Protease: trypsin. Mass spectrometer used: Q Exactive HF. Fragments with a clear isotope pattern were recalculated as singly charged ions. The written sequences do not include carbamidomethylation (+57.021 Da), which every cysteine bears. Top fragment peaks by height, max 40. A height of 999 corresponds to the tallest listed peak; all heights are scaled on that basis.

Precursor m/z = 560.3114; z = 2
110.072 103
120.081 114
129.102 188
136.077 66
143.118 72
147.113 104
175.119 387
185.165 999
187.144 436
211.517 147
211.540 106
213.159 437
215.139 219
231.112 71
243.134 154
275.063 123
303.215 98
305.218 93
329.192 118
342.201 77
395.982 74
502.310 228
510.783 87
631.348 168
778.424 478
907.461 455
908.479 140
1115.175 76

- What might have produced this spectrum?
  VLEFEAQKR, probability 0.99

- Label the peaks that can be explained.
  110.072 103 unknown
120.081 114 Imm-F
129.102 188 unknown
136.077 66 unknown
143.118 72 unknown
147.113 104 unknown
175.119 387 y1
185.165 999 a2
187.144 436 unknown
211.517 147 unknown
211.540 106 unknown
213.159 437 b2
215.139 219 internal LE-CO
231.112 71 unknown
243.134 154 internal LE
275.063 123 unknown
303.215 98 y2
305.218 93 unknown
329.192 118 unknown
342.201 77 b3
395.982 74 unknown
502.310 228 y4
510.783 87 y8++
631.348 168 y5
778.424 478 y6
907.461 455 y7
908.479 140 unknown
1115.175 76 unknown